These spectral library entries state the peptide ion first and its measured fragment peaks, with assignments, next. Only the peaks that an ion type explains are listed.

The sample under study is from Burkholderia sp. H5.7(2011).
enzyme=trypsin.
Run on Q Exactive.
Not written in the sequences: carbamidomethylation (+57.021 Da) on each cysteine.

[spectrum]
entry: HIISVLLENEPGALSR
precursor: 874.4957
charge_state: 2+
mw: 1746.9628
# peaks
175.119,10 <y1+>
223.156,97 <a2+>
251.150,86 <b2+>
262.153,3 <y2+>
346.223,35 <b3-H2O+>
364.234,30 <b3+>
433.258,8 <b4-H2O+>
451.270,12 <b4+>
522.343,10 <a5+>
532.326,22 <b5-H2O+>
550.336,16 <b5+>
600.347,41 <y6+>
635.423,2 <a6+>
663.419,23 <b6+>
729.386,6 <y7+>
776.503,7 <b7+>
843.433,23 <y8+>
905.542,6 <b8+>
972.472,30 <y9+>
1085.559,41 <y10+>
1148.624,9 <b10+>
1181.628,2 <y11-NH3+>
1198.646,55 <y11+>
1297.715,15 <y12+>
1367.719,3 <y13-NH3+>
1384.740,51 <y13+>
1497.831,100 <y14+>
1610.918,11 <y15+>
Assignment confidence: 0.99

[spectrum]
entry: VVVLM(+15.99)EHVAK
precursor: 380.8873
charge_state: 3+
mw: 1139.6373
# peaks
84.045,20 <Imm-E-H2O>
84.081,19 <Imm-K-NH3>
86.097,100 <Imm-L/I>
102.055,7 <Imm-E>
110.072,10 <Imm-H>
129.103,23 <y1-H2O+>
130.087,8 <y1-NH3+>
147.113,16 <y1+>
171.149,77 <a2+>
199.144,24 <b2+>
218.151,10 <y2+>
249.099,13 <internal EH-H2O>
267.109,30 <internal EH>
422.224,19 <y7++>
583.321,12 <y5+>
666.357,18 <y6-CH4SO+>
730.357,24 <y6+>
779.440,12 <y7-CH4SO+>
843.437,16 <y7+>
Assignment confidence: 0.99

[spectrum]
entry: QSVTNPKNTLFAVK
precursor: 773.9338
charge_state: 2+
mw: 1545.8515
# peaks
120.081,15 <Imm-F>
129.102,38 <y1-H2O+>
130.086,13 <y1-NH3+>
147.113,52 <y1+>
198.087,29 <b2-H2O+>
216.098,38 <b2+>
246.181,36 <y2+>
297.156,28 <b3-H2O+>
315.167,26 <b3+>
317.217,28 <y3+>
399.185,12 <b4-NH3+>
666.386,27 <y12++>
701.395,15 <y13-NH3++>
709.902,13 <y13++>
764.926,67 <precursor-H2O++>
765.423,100 <precursor-NH3++>
792.457,13 <y7+>
1017.606,73 <y9+>
1131.633,12 <y10+>
1232.680,32 <y11+>
Assignment confidence: 0.99

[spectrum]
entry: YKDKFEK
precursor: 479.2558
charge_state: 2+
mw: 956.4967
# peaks
84.045,4 <Imm-E-H2O>
84.081,29 <Imm-K-NH3>
102.055,4 <Imm-E>
129.103,100 <y1-H2O+>
130.087,11 <y1-NH3+>
136.076,41 <Imm-Y>
147.113,17 <y1+>
244.128,5 <internal KD>
258.143,5 <y2-H2O+>
275.139,5 <b2-NH3+>
292.166,6 <b2+>
389.212,7 <y6-NH3++>
391.199,5 <internal DKF>
397.724,15 <y6++>
407.191,4 <b3+>
423.224,8 <y3+>
470.249,6 <precursor-H2O++>
520.239,6 <internal DKFE>
551.319,8 <y4+>
648.335,8 <y5-H2O+>
649.324,3 <y5-NH3+>
666.346,42 <y5+>
794.444,15 <y6+>
811.397,4 <b6+>
Assignment confidence: 0.99